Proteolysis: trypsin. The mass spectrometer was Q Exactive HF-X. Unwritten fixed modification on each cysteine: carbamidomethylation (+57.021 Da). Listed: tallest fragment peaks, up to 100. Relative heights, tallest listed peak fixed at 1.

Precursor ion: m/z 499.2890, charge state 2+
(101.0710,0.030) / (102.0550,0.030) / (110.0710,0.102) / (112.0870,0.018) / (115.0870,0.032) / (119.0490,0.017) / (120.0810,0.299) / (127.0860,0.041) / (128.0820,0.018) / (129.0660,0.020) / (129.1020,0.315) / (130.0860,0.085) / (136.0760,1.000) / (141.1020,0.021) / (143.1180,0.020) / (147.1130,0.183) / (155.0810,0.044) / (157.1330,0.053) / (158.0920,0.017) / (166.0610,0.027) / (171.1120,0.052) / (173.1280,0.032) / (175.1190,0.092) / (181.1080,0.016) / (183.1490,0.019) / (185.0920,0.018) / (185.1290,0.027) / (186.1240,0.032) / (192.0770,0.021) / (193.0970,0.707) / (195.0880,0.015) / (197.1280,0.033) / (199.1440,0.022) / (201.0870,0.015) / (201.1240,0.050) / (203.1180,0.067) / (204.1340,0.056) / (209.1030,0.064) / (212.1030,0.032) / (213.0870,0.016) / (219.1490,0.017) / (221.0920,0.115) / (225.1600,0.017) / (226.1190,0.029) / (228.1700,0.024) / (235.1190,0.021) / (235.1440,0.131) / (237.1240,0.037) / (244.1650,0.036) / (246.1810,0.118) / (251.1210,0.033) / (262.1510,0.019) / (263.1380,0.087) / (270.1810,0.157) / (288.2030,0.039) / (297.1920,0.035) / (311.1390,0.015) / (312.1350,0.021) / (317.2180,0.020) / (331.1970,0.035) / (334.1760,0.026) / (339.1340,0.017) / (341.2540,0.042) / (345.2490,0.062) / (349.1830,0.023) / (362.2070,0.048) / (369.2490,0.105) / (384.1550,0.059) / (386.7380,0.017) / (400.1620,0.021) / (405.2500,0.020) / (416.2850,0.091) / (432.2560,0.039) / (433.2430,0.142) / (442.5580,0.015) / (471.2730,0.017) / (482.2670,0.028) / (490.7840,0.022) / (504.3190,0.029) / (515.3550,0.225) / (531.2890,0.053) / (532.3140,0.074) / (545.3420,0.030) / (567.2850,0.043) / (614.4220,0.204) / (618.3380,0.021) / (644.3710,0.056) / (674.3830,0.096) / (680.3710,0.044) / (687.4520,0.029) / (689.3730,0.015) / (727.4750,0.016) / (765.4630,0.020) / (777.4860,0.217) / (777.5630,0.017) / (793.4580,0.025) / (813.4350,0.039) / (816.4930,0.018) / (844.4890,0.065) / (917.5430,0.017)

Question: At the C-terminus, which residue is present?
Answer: K (lysine).

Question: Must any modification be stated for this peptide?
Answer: No, there is none to report.

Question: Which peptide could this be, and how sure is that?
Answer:
1) GYYVVAVVK [confident, 99%]

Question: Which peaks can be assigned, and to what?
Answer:
  129.10 y1-18
  130.09 y1-17
  136.08 Y immonium
  143.12 internal-VA-28
  147.11 y1
  171.11 internal-VA
  193.10 a2
  199.14 internal-VV
  221.09 b2
  228.17 y2-18
  235.14 internal-YV-28
  246.18 y2
  263.14 internal-YV
  270.18 internal-VVA
  345.25 y3
  362.21 internal-YVV
  369.25 internal-VVAV
  384.16 b3
  416.29 y4
  433.24 internal-YVVA
  515.36 y5
  614.42 y6
  777.49 y7

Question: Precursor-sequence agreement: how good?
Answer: The deviation from the calculated m/z of 499.2895 is -1.0 ppm.

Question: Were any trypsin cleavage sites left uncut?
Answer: No missed sites.

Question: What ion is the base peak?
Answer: What appears at m/z 136.0760 is Y immonium, namely the immonium ion of tyrosine.